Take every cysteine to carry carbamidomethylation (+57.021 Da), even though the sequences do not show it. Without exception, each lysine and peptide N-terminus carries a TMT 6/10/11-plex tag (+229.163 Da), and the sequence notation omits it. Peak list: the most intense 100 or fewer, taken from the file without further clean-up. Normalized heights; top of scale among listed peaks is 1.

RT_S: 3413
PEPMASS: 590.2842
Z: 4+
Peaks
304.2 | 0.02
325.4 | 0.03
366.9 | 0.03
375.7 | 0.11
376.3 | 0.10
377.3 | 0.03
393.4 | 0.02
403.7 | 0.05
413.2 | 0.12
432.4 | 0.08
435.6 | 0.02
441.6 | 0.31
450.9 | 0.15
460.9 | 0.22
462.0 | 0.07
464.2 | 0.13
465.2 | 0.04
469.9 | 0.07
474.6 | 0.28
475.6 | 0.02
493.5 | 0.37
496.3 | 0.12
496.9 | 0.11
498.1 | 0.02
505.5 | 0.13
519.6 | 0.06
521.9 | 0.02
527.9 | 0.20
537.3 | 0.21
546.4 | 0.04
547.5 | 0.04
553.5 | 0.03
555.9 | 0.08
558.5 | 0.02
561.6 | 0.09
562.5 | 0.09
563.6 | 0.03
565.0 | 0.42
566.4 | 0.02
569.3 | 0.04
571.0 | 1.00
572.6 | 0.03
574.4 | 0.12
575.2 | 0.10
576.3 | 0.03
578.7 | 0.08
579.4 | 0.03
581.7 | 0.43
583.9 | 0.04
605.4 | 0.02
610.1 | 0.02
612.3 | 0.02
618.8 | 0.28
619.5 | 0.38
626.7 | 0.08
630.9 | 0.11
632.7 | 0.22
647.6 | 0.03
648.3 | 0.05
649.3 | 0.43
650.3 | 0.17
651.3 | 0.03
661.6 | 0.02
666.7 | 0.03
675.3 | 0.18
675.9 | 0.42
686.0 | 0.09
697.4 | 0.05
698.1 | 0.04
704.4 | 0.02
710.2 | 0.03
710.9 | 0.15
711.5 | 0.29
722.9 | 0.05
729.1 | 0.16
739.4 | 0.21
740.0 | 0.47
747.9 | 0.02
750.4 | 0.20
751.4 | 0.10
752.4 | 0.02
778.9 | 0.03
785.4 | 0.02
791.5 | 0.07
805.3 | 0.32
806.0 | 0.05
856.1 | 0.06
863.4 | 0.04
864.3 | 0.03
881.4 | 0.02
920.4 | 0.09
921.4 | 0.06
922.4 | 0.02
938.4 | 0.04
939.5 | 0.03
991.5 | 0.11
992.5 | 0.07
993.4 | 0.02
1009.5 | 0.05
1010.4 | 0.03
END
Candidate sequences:
#1 GVMMHHSNLIAGMTGQCER, probability 0.99
Modified residues: only the fixed ones; Mass error: +0.6 ppm; Bonds covered: 10 of 18; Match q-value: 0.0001; Protein: Long-chain-fatty-acid--CoA ligase 4 (ACSL4, O60488); Protein positions: 287-305; Observed mass: 2357.108 Da; Order not fixed by the main ion series: G1-M4, H6-L9, G15-Q16, E18-R19
Annotated peaks:
304.2 y2 +ER
464.2 y3 +C
649.3 y5 +GQ
750.4 y6 +T
375.7 y6^2+
881.4 y7 +M
441.6 y7^2+
938.4 y8 +G
648.3 b4
785.4 b5 +H
413.2 b9^3+
450.9 b10^3+ +I
710.9 b11^2+ +A
474.6 b11^3+
739.4 b12^2+ +G
493.5 b12^3+
805.3 b13^2+ +M
537.3 b13^3+
920.4 y8-H2O
505.5 y9^2+ or b7^2+
571.0 b14^3+ or y15^3+
675.3 y12^2+ or b10^2+
991.5 b7-H2O or y9-H2O
465.2 y3 13C
650.3 y5 13C
751.4 y6 13C
921.4 y8-H2O 13C
939.5 y8 13C

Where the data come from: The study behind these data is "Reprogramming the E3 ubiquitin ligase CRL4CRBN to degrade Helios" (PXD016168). The sample derives from Homo sapiens. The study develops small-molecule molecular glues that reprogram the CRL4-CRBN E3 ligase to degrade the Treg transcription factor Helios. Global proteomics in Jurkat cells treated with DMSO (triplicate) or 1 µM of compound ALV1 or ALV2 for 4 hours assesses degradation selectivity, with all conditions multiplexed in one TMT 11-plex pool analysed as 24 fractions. Experimental condition: run type: fraction series; strain: Jurkat; material: cells; health: T-cell acute lymphoblastic leukemia cell line; time: 4 hours; tmt channels: vehicle (DMSO) x3, ALV1 1 µM, ALV2 1 µM; fraction: 10. Protein digestion was performed with trypsin. The measurements used Orbitrap Fusion Lumos as the mass spectrometer and CID for fragmentation. Fragments were measured at unit resolution, so match them within 0.5 m/z.